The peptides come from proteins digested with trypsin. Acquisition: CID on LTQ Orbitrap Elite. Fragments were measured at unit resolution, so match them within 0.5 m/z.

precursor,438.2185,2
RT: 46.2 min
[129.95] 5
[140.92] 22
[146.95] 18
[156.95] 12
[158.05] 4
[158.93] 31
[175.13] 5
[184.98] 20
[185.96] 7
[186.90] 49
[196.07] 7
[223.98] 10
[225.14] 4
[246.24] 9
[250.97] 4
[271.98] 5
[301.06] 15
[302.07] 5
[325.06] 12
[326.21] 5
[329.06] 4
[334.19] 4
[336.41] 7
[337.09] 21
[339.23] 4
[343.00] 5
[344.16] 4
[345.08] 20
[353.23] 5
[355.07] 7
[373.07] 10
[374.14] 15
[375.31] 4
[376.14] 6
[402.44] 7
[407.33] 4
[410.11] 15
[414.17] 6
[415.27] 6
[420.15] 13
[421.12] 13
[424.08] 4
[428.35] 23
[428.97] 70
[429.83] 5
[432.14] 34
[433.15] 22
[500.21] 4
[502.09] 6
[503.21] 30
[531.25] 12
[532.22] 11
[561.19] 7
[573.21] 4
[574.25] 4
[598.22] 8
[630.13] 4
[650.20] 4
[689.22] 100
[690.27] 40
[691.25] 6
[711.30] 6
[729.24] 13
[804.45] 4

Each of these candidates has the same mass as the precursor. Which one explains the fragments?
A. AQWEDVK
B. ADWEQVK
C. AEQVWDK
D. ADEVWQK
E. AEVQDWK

The answer is B. Counting the matched b and y ions gives 6 for A, 13 for B, 6 for C, 8 for D and 5 for E.

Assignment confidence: confident, 99%
Interpreted peaks: 146.95 = y1; 246.24 = y2; 374.14 = y3; 503.21 = y4; 689.22 = y5; 804.45 = y6; 186.90 = b2; 373.07 = b3; 502.09 = b4; 630.13 = b5; 729.24 = b6; 129.95 = y1-NH3; 355.07 = b3-H2O; 711.30 = b6-H2O; 345.08 = a3; 428.97 = parent-H2O²⁺; 375.31 = y3+i; 690.27 = y5+i